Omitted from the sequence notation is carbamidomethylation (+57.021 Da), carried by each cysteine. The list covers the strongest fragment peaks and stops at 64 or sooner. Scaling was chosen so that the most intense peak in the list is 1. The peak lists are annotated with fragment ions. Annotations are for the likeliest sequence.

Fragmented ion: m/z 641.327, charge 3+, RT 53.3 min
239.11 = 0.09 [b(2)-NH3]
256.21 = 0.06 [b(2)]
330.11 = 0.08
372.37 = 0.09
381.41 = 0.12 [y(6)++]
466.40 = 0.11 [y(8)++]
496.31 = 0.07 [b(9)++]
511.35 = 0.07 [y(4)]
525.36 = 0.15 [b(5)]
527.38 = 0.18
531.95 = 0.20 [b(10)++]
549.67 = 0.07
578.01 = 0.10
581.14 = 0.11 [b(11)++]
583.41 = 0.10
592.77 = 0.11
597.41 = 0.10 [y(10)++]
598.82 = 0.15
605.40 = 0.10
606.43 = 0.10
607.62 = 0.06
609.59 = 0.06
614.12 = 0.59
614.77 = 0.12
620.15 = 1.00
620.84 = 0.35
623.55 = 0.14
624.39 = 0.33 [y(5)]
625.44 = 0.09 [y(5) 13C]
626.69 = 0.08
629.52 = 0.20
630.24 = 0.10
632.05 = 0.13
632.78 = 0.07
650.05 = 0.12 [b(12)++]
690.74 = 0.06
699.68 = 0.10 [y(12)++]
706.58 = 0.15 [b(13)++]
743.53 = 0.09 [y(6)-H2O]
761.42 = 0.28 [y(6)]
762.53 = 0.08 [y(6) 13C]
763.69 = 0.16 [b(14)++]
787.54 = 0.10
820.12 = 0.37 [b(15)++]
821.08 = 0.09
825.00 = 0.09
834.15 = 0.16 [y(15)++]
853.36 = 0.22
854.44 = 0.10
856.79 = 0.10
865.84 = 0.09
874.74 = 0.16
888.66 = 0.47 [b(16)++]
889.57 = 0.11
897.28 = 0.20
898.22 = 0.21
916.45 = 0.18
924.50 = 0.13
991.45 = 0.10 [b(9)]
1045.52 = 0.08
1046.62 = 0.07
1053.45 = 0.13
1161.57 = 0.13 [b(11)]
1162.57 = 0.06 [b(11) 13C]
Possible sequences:
1) VRPGDM[+15.9949]GFDAVHLNLHK	very high, 99%
Modified residues: oxidation on M6 | Matched intensity: 38% | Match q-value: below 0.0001 | From protein: Probable glycine dehydrogenase (decarboxylating) subunit 2 (gcvPB, A6QH79) | Species: Staphylococcus aureus

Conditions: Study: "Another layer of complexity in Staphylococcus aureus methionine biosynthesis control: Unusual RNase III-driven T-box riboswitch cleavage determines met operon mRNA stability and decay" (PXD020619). The sample was taken from Staphylococcus aureus subsp. aureus str. Newman. Recorded for this sample: strain: Newman; material: cells; medium: chemically defined medium without methionine; treatment: methionine addition after methionine deprivation; dose: 10 mM methionine; time: 60 min after methionine addition; method: Orbitrap Elite, label-free. Protease for the digest: trypsin. Fragmentation was carried out by CID. Expect fragment mass errors of up to 0.5 m/z.